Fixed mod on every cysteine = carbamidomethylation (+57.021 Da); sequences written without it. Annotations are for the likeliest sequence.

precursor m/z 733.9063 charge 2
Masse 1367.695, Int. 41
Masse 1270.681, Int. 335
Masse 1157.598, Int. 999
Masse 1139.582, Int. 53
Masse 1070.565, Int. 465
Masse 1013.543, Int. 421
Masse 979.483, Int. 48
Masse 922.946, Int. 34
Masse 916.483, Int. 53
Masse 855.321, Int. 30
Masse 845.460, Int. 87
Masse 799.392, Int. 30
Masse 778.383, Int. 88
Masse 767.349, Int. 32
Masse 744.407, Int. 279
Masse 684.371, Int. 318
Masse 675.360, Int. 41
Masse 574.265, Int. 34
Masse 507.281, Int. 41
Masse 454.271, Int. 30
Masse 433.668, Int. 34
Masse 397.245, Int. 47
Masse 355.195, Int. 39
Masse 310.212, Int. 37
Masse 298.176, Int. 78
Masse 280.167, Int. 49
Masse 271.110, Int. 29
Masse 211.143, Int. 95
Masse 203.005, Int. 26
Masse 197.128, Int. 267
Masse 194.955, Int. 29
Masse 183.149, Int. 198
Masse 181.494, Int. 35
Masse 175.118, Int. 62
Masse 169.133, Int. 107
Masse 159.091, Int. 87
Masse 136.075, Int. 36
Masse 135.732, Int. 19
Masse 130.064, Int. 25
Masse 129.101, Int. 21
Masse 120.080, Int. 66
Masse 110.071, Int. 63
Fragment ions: 169.133 a(2), 175.118 y(1), 183.149 internal PI-CO, 197.128 b(2), 211.143 internal PI, 280.167 internal PIS-H2O, 298.176 internal PIS, 310.212 b(3), 355.195 internal PISG, 397.245 b(4), 507.281 y(9)^2+, 675.360 y(13)-H2O^2+, 684.371 y(13)^2+, 744.407 y(6), 845.460 y(7), 916.483 y(8), 1013.543 y(9), 1070.565 y(10), 1139.582 y(11)-H2O, 1157.598 y(11), 1270.681 y(12)
Sequence: VPISGPATPVLMER 0.99
Mods: none | Chemical formula: C65H111N17O19S | Calculated monoisotopic mass: 1465.7963 Da | Mass error: +1.2 ppm | Explained intensity: 83% | Bonds covered: 9 of 13 | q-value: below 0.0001 | From protein: Alveolin domain containing intermediate filament IMC14 (ALV9, A0A125YGR4) | Protein positions: 236-249 | Protein's organism: Toxoplasma gondii

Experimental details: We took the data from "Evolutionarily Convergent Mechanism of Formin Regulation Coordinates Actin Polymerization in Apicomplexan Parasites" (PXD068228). Organism of origin: Toxoplasma gondii ME49. Peptides were generated by digestion with trypsin. Instrument: Orbitrap Eclipse.